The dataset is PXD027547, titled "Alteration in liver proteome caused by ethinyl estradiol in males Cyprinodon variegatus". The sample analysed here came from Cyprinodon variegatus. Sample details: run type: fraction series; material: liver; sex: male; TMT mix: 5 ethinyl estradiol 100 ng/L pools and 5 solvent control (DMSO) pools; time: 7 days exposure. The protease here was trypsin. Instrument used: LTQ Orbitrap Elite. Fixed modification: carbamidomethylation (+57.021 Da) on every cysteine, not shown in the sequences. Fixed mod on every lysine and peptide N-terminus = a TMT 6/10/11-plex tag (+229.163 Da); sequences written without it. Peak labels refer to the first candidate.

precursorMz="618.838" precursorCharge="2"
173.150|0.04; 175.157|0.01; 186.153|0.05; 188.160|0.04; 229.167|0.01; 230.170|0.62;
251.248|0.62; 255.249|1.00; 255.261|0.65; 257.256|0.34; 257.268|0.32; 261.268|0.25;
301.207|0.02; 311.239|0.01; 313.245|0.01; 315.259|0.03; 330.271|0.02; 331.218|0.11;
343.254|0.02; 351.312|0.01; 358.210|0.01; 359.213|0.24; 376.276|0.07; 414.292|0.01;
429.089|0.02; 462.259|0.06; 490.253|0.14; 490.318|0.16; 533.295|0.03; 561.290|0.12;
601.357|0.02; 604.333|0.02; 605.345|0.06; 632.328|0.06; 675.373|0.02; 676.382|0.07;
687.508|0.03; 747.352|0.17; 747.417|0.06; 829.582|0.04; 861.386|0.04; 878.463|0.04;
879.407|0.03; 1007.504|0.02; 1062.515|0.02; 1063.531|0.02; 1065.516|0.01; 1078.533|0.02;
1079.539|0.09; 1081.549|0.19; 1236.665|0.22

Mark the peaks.
376.276: y1; 490.318: y2; 605.345: y3; 676.382: y4; 747.417: y5; 878.463: y6; 359.213: b1; 490.253: b2; 561.290: b3; 632.328: b4; 747.352: b5; 331.218: a1; 462.259: a2; 533.295: a3; 604.333: a4; 1236.665: parent; 230.170: cleaved tag

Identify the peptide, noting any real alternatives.
EMAADNK 0.99